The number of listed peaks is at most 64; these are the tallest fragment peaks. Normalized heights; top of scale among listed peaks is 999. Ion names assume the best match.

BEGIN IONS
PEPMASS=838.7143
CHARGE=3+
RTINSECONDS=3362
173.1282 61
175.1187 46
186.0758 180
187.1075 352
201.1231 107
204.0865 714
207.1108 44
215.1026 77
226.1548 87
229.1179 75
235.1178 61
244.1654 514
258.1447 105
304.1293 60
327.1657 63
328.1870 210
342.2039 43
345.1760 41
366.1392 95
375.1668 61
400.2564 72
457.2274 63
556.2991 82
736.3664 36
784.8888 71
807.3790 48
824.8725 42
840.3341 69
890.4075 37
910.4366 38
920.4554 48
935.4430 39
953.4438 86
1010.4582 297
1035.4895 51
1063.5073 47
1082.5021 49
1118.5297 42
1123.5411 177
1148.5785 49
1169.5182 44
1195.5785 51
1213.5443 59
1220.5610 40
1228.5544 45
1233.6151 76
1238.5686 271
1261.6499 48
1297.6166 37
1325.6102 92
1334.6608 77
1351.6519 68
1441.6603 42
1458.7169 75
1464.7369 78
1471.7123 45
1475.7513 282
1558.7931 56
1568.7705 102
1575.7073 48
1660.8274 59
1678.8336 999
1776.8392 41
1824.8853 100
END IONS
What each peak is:
175.1187: y1
807.3790: y7
920.4554: y8
1035.4895: y9
1148.5785: y10
1261.6499: y11
215.1026: b2
328.1870: b3
556.2991: b5
187.1075: a2
186.0758: oxonium HexNAc-H2O
204.0865: oxonium HexNAc
366.1392: oxonium HexHexNAc
1475.7513: Y0
1678.8336: Y1
1824.8853: Y1+Fuc
201.1231: internal DL-CO
229.1179: internal DL
342.2039: internal DLI
457.2274: internal DLID
What it could be:
  VDLIDLGLC(+57.02)N(+1038.38)STR [0.90]
Molecular formula: C101H172N20O51S
Theoretical neutral mass: 2513.1201 Da
Backbone bonds with an ion: 6 of 12
Measured neutral mass: 2513.121 Da

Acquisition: The sample was sourced from Ovis aries. Recorded for this sample: strain: hair sheep. The digest was prepared with trypsin. The measurements were made on Q Exactive Plus.